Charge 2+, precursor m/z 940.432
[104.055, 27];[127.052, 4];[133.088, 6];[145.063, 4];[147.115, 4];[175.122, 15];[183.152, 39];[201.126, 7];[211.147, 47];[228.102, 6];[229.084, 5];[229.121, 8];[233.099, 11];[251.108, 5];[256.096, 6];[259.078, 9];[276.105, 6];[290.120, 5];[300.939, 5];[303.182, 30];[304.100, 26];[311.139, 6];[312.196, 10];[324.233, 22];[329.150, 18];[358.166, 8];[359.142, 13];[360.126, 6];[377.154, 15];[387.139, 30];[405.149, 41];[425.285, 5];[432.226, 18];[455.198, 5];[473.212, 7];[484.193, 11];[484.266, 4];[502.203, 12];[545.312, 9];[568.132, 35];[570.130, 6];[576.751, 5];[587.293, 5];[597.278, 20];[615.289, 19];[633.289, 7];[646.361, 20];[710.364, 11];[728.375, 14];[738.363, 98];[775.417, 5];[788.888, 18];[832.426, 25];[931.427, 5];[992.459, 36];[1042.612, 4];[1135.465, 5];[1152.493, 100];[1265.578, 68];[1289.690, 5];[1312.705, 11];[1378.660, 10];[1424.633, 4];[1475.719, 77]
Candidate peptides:
#1 N(+0.98)GMTPIIC(+57.02)C(+57.02)GETLEQR (confidence 99%)
Explained intensity: 83%
Cleavages seen: 12 of 15
Neutral mass: 1878.849 Da
Peak labels: 175.122 y1 +R; 303.182 y2 +Q; 432.226 y3 +E; 545.312 y4 +L; 646.361 y5 +T; 832.426 y7 +GE; 992.459 y8 +C(+57.02); 1152.493 y9 +C(+57.02); 576.751 y9++; 1265.578 y10 +I; 633.289 y10++; 1378.660 y11 +I; 1475.719 y12 +P; 738.363 y12++; 788.888 y13++ +T; 304.100 b3 +N(+0.98)GM; 405.149 b4 +T; 502.203 b5 +P; 615.289 b6 +I; 728.375 b7 +I; 1135.465 y9-NH3; 387.139 b4-H2O; 484.193 b5-H2O; 597.278 b6-H2O; 710.364 b7-H2O; 145.063 a2; 276.105 a3; 377.154 a4; 587.293 a6; 931.427 precursor-H2O++; 183.152 internal PI-CO; 211.147 internal PI; 233.099 internal MT; 290.120 internal GMT; 312.196 internal TPI; 324.233 internal PII; 425.285 internal TPII; 484.266 internal PIIC(+57.02); 104.055 immonium M

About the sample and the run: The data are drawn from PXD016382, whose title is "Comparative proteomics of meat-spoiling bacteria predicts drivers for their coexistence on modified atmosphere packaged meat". Sample details: material: bacterial cells; medium: meat simulation medium; time: exponential growth phase. Digest: trypsin. The instrument was Q Exactive HF-X, and the fragmentation method was HCD.